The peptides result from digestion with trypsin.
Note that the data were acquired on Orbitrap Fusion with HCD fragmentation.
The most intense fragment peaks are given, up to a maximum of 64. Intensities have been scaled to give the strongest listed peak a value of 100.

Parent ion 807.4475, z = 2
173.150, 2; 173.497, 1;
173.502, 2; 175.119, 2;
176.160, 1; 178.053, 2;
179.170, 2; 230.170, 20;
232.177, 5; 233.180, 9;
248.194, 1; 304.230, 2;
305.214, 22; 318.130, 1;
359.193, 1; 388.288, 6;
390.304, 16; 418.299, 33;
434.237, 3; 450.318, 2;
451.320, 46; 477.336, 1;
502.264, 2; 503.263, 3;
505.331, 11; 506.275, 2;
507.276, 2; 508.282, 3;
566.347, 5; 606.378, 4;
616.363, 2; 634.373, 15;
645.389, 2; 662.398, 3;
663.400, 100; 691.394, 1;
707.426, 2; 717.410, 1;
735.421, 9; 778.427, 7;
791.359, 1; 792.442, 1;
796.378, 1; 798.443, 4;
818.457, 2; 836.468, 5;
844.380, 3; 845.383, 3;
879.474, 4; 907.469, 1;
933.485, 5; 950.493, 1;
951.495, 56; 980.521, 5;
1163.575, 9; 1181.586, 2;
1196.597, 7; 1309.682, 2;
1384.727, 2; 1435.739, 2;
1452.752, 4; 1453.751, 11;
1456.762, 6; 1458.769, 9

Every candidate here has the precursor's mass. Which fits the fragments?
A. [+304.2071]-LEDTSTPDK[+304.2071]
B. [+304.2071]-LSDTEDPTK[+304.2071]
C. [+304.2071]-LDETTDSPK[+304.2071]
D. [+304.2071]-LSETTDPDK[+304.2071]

The answer is D. Matched b and y ions per candidate: 7 for A, 5 for B, 4 for C and 14 for D.

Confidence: 0.99
Fragment annotation: intact tag = 305.214 | int SET = 318.130 | a1 = 390.304 | b1 = 418.299 | y1 = 451.320 | a2 = 477.336 | b2 = 505.331 | y2 = 566.347 | a3 = 606.378 | b3-H2O = 616.363 | b3 = 634.373 | y3-H2O = 645.389 | y3 = 663.400 | a4 = 707.426 | b4-H2O = 717.410 | b4 = 735.421 | y4 = 778.427 | precursor-H2O^2 = 798.443 | b5-H2O = 818.457 | b5 = 836.468 | y5 = 879.474 | b6-H2O = 933.485 | b6 = 951.495 | y6 = 980.521 | b8 = 1163.575 | y8 = 1196.597